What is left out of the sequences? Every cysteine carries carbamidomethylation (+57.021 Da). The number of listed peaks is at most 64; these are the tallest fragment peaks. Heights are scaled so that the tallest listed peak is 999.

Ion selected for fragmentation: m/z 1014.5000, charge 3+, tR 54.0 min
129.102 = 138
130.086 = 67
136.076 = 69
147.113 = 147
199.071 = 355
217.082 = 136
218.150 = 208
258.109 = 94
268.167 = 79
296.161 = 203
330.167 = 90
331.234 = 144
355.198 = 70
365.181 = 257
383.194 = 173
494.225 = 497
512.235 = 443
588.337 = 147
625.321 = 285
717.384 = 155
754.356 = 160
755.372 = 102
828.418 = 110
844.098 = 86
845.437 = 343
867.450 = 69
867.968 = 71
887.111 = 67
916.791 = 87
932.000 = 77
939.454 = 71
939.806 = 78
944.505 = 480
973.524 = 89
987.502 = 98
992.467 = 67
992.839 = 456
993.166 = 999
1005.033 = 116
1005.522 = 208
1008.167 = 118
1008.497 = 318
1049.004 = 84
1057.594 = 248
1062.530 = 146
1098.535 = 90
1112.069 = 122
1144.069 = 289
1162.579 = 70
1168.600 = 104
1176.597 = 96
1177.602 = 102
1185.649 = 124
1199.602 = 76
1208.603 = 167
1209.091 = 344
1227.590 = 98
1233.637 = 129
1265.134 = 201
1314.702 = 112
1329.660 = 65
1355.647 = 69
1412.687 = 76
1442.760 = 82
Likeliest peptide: QLASELEYDMKKYQEQLVQEQELAK (0.90)
Modifications: none
Elemental formula: C133H213N33O46S
Calculated monoisotopic mass: 3040.5063 Da
From protein: Condensin-2 complex subunit D3 (NCAPD3, P42695)
Location: 1247-1271
Protein's organism: Homo sapiens
Measured neutral mass: 3040.478 Da
Order not shown by the fragments: Q1-K11, K12-Y13, Q21-E22
Identified fragments: y1-H2O (129.102) | y1-NH3 (130.086) | imm(Y) (136.076) | y1 (147.113) | y2 (218.150) | b3-NH3 (296.161) | int SEL (330.167) | y3 (331.234) | b4-NH3 (383.194) | b5-NH3 (512.235) | y5 (588.337) | b6-NH3 (625.321) | y6 (717.384) | b7-NH3 (754.356) | y7-NH3 (828.418) | y7 (845.437) | y14²⁺ (867.450) | y8 (944.505) | prec-H2O³⁺ (1008.497) | y9 (1057.594) | y10 (1185.649) | b20²⁺ (1227.590) | y11 (1314.702) | b23²⁺ (1412.687) | y12 (1442.760)

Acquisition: Organism(s): Homo sapiens. Peptides were generated by digestion with trypsin. Precursor fragmentation: HCD.